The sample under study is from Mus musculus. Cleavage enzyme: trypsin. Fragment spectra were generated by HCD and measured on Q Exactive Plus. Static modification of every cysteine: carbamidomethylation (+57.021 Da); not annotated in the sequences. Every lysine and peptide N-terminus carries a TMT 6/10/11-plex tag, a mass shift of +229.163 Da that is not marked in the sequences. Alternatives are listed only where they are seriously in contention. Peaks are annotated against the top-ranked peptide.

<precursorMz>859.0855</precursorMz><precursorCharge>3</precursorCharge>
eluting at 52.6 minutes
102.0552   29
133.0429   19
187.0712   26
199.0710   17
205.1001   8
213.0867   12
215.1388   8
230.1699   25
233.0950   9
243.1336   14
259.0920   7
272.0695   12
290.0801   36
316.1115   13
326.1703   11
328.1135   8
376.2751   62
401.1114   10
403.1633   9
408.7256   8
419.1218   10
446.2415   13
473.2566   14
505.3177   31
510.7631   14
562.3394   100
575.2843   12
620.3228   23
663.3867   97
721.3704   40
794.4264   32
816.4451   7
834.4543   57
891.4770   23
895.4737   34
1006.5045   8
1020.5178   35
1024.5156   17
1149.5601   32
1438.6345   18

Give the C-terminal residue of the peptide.
It is lysine (K).

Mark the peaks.
y1+: 376.28
y2+: 505.32
y3+: 562.34
y4+: 663.39
y5+: 794.43
y6+: 895.47
y7+: 1024.52
b2+: 473.26
b3+: 620.32
b4+: 721.37
b5+: 834.45
b6+: 891.48
b7+: 1020.52
b8+: 1149.56
b10+: 1438.63
y7-H2O+: 1006.50
b5-H2O+: 816.45
int GE: 187.07
int TM-CO: 205.10
int TL: 215.14
int TM: 233.10
int EL: 243.13
int EE: 259.09
int EC-H2O: 272.07
int EC: 290.08
int GEE: 316.11
int EEC-H2O: 401.11
int CEL: 403.16
int EEC: 419.12
imm(E): 102.06
imm(C(cam)): 133.04
cleaved tag: 230.17

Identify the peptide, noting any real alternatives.
NEFTLGEECELETMTGEK
Chance of being right: 0.99
Close rivals: none

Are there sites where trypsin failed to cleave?
Count: 0.

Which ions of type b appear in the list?
b2, b3, b4, b5, b6, b7, b8 and b10.